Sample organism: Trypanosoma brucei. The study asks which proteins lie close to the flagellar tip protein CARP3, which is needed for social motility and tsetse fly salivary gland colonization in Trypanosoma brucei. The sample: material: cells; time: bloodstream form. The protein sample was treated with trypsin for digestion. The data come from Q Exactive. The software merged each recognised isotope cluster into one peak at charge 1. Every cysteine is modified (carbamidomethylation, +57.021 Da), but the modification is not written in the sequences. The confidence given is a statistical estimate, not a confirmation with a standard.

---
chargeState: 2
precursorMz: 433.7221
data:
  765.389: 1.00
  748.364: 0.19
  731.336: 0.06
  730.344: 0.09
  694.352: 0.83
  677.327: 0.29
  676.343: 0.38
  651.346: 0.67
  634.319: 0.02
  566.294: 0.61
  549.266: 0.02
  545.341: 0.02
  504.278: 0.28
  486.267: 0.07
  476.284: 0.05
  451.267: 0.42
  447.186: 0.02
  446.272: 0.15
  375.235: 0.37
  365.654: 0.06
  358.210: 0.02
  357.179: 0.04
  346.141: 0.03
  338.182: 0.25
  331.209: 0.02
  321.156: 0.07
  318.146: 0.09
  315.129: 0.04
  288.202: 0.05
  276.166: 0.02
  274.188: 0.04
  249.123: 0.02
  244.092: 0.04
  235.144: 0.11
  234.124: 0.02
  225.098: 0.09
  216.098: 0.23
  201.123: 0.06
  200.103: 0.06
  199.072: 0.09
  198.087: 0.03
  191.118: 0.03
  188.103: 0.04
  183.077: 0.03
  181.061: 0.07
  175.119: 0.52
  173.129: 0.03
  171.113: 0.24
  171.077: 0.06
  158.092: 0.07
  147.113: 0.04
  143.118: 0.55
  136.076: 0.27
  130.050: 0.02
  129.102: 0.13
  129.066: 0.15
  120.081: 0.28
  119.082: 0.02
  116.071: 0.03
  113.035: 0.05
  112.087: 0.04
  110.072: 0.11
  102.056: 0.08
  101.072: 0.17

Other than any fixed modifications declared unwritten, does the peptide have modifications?
No, none.

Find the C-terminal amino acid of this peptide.
Arginine [R].

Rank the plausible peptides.
1. TNFETVR (99%)

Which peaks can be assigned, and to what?
175.119 y_1 | 274.188 y_2 | 375.235 y_3 | 504.278 y_4 | 651.346 y_5 | 765.389 y_6 | 216.098 b_2 | 158.092 y_1-NH3 | 358.210 y_3-NH3 | 486.267 y_4-H2O | 634.319 y_5-NH3 | 748.364 y_6-NH3 | 198.087 b_2-H2O | 199.072 b_2-NH3 | 346.141 b_3-NH3 | 188.103 a_2 | 102.056 immonium E | 112.087 immonium R-NH3 | 120.081 immonium F

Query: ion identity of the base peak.
mz=765.389; ion=y_6; description=the last 6 residues (NFETVR), charge 1+

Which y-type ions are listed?
y1, y2, y3, y4, y5 and y6.